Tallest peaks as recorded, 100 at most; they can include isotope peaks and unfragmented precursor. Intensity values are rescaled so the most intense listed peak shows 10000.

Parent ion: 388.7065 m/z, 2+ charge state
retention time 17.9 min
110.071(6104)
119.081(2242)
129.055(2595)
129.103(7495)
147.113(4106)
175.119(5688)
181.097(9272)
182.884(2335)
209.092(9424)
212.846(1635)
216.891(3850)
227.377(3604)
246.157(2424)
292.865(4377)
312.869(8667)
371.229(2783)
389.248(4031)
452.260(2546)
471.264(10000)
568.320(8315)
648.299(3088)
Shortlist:
1) [-17.0265]-QPPPQAR [good, 95%]
Elemental formula: C34H53N11O10 | Theoretical neutral mass: 775.3977 Da | Matched intensity: 43% | Bonds covered: 4 of 6 | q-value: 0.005 | Stretches of unproven order: Q1-P2, P4-Q5
Ion assignments: 175.12 -> y1, 246.16 -> y2, 471.26 -> y4, 568.32 -> y5, 209.09 -> b2, 181.10 -> a2

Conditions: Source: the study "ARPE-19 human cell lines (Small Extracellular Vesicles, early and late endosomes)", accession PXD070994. Sample organism: Homo sapiens. Recorded for this sample: strain: ARPE-19; material: late endosomes; genotype: wild type. Digestion: trypsin. MS instrument: Q Exactive HF.